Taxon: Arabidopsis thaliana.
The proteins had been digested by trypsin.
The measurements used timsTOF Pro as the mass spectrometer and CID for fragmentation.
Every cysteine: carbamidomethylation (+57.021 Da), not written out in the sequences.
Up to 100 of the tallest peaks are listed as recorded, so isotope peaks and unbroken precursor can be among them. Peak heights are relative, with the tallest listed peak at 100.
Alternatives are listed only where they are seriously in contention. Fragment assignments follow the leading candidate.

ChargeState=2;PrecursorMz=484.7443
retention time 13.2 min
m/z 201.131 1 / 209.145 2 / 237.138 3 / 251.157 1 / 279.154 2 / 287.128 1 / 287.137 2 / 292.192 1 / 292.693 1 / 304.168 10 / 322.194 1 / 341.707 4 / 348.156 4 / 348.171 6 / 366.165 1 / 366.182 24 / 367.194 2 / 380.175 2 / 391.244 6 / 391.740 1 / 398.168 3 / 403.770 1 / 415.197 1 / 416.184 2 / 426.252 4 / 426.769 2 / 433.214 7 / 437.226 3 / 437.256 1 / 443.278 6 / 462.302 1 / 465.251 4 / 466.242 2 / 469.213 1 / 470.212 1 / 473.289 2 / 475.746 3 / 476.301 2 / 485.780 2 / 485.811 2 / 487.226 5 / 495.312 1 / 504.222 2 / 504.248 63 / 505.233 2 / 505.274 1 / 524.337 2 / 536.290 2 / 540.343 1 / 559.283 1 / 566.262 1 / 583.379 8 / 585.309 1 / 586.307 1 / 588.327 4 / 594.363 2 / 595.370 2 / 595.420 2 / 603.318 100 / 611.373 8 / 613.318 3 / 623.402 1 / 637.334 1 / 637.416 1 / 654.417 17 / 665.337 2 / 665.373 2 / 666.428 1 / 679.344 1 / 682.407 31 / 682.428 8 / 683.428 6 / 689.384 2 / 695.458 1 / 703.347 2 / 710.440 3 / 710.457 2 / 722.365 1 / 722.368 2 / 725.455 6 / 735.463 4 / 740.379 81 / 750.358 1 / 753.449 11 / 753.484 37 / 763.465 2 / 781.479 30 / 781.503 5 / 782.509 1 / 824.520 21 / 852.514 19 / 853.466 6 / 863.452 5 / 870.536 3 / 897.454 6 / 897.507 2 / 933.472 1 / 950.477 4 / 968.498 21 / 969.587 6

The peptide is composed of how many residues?
Length: 8 residues.

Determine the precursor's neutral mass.
Take the m/z, subtract 1.00728, multiply what remains by 2, and you get 967.474 Da.

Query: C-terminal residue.
Arginine (R).

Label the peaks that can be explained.
304.17 (y2+ +ER), 433.21 (y3+ +E), 504.25 (y4+ +A), 603.32 (y5+ +V), 740.38 (y6+ +H), 853.47 (y7+ +I), 366.18 (b3+ +DIH), 465.25 (b4+ +V), 536.29 (b5+ +A), 665.34 (b6+ +E), 287.14 (y2-NH3+), 415.20 (y3-H2O+), 416.18 (y3-NH3+), 487.23 (y4-NH3+), 585.31 (y5-H2O+), 722.37 (y6-H2O+), 348.17 (b3-H2O+), 437.26 (a4+), 475.75 (parent-H2O++), 968.50 (parent+), 237.14 (internal HV)

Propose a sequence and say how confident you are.
1) DIHVAEER (99%)

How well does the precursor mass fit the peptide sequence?
The error is +1.8 ppm, given a calculated m/z of 484.7434.